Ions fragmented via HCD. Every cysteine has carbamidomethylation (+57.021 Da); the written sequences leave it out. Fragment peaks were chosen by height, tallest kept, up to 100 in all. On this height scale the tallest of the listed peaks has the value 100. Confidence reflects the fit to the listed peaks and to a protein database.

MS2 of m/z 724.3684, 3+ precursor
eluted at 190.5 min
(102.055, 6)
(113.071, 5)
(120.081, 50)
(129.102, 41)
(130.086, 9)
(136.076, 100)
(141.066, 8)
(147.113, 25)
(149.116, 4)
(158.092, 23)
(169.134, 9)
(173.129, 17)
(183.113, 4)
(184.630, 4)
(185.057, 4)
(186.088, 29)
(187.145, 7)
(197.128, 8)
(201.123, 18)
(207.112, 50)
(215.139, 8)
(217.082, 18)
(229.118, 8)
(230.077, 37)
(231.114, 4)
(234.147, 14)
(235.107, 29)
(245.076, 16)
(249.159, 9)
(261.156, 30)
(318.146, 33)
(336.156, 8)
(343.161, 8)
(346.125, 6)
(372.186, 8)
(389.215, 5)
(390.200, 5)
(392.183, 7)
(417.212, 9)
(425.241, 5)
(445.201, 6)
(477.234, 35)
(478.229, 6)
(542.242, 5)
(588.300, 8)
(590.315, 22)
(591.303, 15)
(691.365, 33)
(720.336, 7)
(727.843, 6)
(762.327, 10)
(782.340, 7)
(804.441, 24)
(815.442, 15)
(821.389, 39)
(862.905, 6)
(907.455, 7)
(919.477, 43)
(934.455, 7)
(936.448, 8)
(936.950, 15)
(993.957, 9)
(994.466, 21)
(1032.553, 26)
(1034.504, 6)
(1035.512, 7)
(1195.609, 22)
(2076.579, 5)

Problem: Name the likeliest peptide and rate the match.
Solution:
1. SFTVTDEPVYIDLTLSENK (90%)

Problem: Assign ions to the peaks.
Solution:
y_1+: 147.113
y_2+: 261.156
y_3+: 390.200
y_4+: 477.234
y_5+: 590.315
y_6+: 691.365
y_7+: 804.441
y_8+: 919.477
y_9+: 1032.553
y_10+: 1195.609
b_2+: 235.107
b_3+: 336.156
y_1-H2O+: 129.102
y_1-NH3+: 130.086
y_3-H2O+: 372.186
b_3-H2O+: 318.146
b_4-H2O+: 417.212
b_7-H2O+: 762.327
a_2+: 207.112
int PV-CO: 169.134
int TV-CO: 173.129
int TV-H2O: 183.113
int LT-CO: 187.145
int PV: 197.128
int TV: 201.123
int LT: 215.139
int TD: 217.082
int ID: 229.118
int DE: 245.076
int TDE: 346.125
int YID: 392.183
int PVYID: 588.300
imm E: 102.055
imm F: 120.081
imm Y: 136.076

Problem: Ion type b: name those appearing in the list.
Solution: b2 and b3.

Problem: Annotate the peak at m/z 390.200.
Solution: m/z 390.200: y_3+, the last 3 residues (ENK), charge 1+.

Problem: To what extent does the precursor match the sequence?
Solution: Calc. m/z 724.3633, error +7.0 ppm.

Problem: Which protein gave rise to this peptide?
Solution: WD repeat-containing protein 43 (WDR43, Q15061), residues 263 to 281.